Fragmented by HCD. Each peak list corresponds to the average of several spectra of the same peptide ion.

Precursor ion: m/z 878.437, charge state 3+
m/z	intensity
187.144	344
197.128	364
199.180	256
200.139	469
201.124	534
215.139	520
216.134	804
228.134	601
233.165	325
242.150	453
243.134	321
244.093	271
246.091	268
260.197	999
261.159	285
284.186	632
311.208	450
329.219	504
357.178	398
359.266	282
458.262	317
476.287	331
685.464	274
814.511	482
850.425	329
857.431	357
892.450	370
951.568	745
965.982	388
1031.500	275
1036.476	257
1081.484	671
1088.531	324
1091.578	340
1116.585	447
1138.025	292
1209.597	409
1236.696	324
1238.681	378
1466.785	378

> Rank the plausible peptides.
SKLENMFAN(deam)MTEGEVHEVNIVLK (99%)

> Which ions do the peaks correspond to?
260.197 = y(2); 359.266 = y(3); 685.464 = y(6); 814.511 = y(7); 951.568 = y(8); 476.287 = y(8)(2+); 1236.696 = y(11); 1466.785 = y(13); 892.450 = y(16)(2+); 965.982 = y(17)(2+); 1031.500 = y(18)(2+); 1088.531 = y(19)(2+); 1209.597 = y(21)(2+); 216.134 = b(2); 329.219 = b(3); 458.262 = b(4); 850.425 = b(7); 1036.476 = b(9); 1081.484 = b(19)(2+); 1138.025 = b(20)(2+); 311.208 = b(3)-H2O; 200.139 = int NI-CO; 215.139 = int LE-CO; 228.134 = int NI; 243.134 = int LE; 244.093 = int EN; 246.091 = int NM; 357.178 = int LEN